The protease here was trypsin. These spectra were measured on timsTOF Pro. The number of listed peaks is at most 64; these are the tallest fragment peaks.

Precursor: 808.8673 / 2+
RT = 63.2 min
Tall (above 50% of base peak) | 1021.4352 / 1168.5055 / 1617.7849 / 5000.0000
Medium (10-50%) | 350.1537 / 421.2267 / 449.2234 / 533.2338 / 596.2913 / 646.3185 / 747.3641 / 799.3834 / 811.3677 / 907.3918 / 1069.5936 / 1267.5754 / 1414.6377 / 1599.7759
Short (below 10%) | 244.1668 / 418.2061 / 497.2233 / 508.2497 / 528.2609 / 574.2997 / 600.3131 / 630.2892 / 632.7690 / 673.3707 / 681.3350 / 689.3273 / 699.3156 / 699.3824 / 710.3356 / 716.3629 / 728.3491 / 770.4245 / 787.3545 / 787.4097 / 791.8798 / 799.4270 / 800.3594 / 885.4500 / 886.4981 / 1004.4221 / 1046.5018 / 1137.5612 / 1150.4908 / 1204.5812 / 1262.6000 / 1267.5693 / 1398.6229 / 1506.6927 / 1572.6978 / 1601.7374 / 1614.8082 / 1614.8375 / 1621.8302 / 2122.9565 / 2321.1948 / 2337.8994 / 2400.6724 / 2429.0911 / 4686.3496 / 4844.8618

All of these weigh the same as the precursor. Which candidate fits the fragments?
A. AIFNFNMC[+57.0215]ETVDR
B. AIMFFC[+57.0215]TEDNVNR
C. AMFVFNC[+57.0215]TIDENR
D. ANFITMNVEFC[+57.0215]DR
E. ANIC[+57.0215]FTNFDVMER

C. The b and y ion matches total 0 for A, 0 for B, 13 for C, 0 for D and 0 for E.

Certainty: 99%
Peak assignments:
1168.5055 → y9+
1021.4352 → y8+
907.3918 → y7+
350.1537 → b3+
747.3641 → y6+
533.2338 → y4+
449.2234 → b4+
1267.5754 → y10+
646.3185 → y5+
596.2913 → b5+
421.2267 → a4+
1414.6377 → y11+
418.2061 → y3+
1150.4908 → y9-H2O+
800.3594 → precursor-NH3++
699.3156 → y11-NH3++
710.3356 → b6+
1004.4221 → y8-NH3+